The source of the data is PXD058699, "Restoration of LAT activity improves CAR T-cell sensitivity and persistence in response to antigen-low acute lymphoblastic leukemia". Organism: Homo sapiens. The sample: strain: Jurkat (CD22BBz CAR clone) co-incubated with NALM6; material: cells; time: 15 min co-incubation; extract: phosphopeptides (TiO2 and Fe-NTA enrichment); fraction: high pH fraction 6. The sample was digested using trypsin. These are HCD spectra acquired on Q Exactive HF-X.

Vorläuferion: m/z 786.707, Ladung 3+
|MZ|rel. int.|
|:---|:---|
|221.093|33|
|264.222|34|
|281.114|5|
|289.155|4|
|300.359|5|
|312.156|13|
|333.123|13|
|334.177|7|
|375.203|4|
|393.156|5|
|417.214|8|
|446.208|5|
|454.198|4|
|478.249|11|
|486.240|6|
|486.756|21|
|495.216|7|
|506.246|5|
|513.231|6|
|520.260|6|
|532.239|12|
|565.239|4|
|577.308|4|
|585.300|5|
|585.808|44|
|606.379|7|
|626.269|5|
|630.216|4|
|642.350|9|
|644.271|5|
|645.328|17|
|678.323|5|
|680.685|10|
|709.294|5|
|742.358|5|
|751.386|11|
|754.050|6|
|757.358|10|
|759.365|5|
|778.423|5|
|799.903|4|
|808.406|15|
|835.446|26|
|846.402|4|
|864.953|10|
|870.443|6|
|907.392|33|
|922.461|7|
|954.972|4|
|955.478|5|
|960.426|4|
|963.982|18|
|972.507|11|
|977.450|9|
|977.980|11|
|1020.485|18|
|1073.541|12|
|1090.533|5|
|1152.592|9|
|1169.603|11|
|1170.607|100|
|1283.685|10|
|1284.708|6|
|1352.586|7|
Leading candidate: GYLT[+79.9663]DLNSMIPTHGGDINDIK[+4.0251]
Confidence in the match: 99%
Also possible: -
Mods: phosphorylation on T4 and a SILAC label on K21 | Elemental formula: C98H153[2H]4N26O37PS | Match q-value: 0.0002 | Protein: Pre-mRNA-processing factor 6 (PRPF6, O94906) | Observed mass: 2357.099 Da | Order not shown by the fragments: G1-Y2, S8-M9, P11-T12, G15-D16, I17-D19, I20-K21
Explained peaks: b_2 (221.093); y_2 (264.222); int NSM (333.123); b_3 (334.177); b_4-H3PO4 (417.214); int LNSM (446.208); y_9++ (486.756); b_5-H3PO4 (532.239); int PTHGGD (565.239); y_11++ (585.808); y_5 (606.379); b_5 (630.216); y_12++ (642.350); b_6-H3PO4 (645.328); y_14++ (751.386); precursor-H3PO4+++ (754.050); b_7-H3PO4 (759.365); y_7 (778.423); y_15++ (808.406); y_8 (835.446); b_8-H3PO4 (846.402); y_16++ (864.953); y_17++ (922.461); y_9-NH3 (955.478); y_18-H3PO4++ (963.982); y_9 (972.507); b_9-H3PO4 (977.450); b_10-H3PO4 (1090.533); y_11-H2O (1152.592); y_11 (1170.607); y_12 (1283.685)